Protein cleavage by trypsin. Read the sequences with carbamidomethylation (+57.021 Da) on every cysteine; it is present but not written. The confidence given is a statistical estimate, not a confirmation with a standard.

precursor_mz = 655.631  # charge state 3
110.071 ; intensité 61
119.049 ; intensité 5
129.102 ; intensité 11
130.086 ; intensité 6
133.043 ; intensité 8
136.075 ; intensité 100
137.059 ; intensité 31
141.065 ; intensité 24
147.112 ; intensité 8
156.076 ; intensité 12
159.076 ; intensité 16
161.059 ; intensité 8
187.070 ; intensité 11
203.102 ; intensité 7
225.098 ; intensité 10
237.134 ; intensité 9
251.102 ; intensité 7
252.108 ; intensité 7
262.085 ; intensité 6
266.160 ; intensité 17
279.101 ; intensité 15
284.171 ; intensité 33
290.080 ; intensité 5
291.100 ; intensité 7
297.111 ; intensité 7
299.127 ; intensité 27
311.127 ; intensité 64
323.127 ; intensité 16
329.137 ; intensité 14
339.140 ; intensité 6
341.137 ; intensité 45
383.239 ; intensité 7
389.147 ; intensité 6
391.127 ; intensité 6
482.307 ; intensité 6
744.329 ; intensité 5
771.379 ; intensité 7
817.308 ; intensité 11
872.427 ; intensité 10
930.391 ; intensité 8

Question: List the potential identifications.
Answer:
- ADYESHNLYTCEVVHK, probability 99%

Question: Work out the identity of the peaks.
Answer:
* 147.112 = y1
* 284.171 = y2
* 383.239 = y3
* 482.307 = y4
* 771.379 = y6
* 872.427 = y7
* 187.070 = b2
* 817.308 = b7
* 930.391 = b8
* 129.102 = y1-H2O
* 130.086 = y1-NH3
* 266.160 = y2-H2O
* 159.076 = a2
* 225.098 = internal-SH
* 237.134 = internal-VH
* 252.108 = internal-HN
* 262.085 = internal-TC
* 290.080 = internal-CE
* 339.140 = internal-SHN
* 389.147 = internal-CEV
* 391.127 = internal-TCE
* 110.071 = imm H
* 133.043 = imm C(cam)
* 136.075 = imm Y

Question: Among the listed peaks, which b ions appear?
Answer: b2, b7 and b8.